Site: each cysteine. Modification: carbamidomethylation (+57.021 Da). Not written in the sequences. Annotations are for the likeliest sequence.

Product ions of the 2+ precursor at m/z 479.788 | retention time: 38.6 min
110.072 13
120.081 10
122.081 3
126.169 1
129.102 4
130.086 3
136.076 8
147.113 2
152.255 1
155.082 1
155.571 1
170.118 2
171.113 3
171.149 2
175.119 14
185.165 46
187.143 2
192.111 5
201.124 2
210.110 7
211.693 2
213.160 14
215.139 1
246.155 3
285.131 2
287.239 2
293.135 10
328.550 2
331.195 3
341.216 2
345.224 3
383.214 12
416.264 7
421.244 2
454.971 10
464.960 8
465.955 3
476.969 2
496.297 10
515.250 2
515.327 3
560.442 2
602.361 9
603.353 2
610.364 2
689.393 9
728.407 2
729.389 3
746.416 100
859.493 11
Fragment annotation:
175.119: y1+
345.224: y3+
416.264: y4+
515.327: y5+
602.361: y6+
689.393: y7+
746.416: y8+
859.493: y9+
213.160: b2+
728.407: y8-H2O+
729.389: y8-NH3+
421.244: y9-H2O++
185.165: a2+
171.113: LG internal
341.216: VAGL internal
Rank 1: VLGSSVAGLR
Confidence: 99%
Other contenders: nothing close
Elemental formula: C41H75N13O13 | Bonds covered: 8 of 9 | Taxon: Homo sapiens | Order not shown by the fragments: G8-L9

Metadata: Organism(s): Homo sapiens. Digestion of the proteins employed trypsin. Fragmentation technique: HCD.